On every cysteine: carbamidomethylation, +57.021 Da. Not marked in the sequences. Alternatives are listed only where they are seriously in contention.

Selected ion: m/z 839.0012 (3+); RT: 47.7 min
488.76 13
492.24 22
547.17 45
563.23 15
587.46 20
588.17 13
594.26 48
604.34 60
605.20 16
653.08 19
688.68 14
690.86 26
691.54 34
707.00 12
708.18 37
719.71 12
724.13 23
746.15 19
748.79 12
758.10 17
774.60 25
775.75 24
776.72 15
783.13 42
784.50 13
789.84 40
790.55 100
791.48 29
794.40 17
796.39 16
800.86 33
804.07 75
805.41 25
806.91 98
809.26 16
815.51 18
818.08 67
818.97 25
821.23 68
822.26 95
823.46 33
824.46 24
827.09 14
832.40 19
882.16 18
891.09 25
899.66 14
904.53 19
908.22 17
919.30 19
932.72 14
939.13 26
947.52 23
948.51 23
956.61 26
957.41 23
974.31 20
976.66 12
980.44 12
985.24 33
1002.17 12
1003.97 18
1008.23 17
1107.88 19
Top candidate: SAS[Phospho]PDDDLGSSNWEAADLGNEER [0.60]; or S[Phospho]ASPDDDLGSSNWEAADLGNEER [0.20]; or SASPDDDLGS[Phospho]SNWEAADLGNEER [0.05]
Source protein: Small acidic protein (Smap, Q9R0P4) | Residues: 15-37 | Organism: Mus musculus
Marked peaks, taking the likeliest candidate: y4 at 547.17, y5 at 604.34, y5 M+1 at 605.20, b6 at 653.08, b13++ at 707.00, y13++ at 746.15, b15-H3PO4++ at 758.10, y14++ at 789.84, y15++ at 818.08, y7 at 832.40, b18++ at 956.61, y9 at 974.31, b19++ at 985.24

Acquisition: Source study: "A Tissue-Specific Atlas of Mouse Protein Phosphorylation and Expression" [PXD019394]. Sample origin: Mus musculus. Recorded for this sample: run type: fraction series; material: testis; extract: phosphopeptides, SCX-IMAC enrichment; fraction: 3. Peptides were generated by digestion with trypsin. Spectra were recorded on LTQ Orbitrap using CID fragmentation. Fragment tolerance: 0.5 m/z.